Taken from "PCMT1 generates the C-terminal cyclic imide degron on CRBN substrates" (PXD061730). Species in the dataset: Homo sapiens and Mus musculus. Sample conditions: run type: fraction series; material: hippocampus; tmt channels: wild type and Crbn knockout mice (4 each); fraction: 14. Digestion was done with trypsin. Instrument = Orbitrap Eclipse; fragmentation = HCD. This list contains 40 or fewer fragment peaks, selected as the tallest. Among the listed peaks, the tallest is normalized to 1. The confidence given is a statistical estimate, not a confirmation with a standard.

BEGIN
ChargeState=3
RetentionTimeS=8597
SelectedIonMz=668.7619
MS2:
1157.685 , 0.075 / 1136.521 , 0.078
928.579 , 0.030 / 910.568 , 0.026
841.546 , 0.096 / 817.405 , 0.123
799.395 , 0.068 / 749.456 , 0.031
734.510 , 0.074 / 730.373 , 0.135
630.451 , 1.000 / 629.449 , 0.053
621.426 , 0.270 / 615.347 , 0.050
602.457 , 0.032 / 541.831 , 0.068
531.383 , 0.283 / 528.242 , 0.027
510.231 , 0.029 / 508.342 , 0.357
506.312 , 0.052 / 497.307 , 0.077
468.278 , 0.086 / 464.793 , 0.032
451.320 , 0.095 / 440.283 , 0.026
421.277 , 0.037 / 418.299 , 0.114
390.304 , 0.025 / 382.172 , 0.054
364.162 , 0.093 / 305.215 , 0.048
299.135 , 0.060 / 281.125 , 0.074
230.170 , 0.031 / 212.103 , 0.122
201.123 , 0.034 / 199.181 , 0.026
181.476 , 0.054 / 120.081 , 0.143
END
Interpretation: [TMTpro]-IIVPNSTAGLIIGK[TMTpro]
Reliability: moderate
Alternative assignments: [TMTpro]-LIVPNSTAGLIIGK[TMTpro], very weak
Measured neutral mass: 2003.264 Da
Fragment annotation for the first candidate: y1 at 451.320; y2 at 508.342; y3 at 621.426; y4 at 734.510; b1 at 418.299; b2 at 531.383; b3 at 630.451; b5 at 841.546; b6 at 928.579; b9 at 1157.685; b6-H2O at 910.568; a1 at 390.304; a3 at 602.457; int PN at 212.103; int PNS-H2O at 281.125; int PNS at 299.135; int PNSTAG at 528.242; cleaved tag at 305.215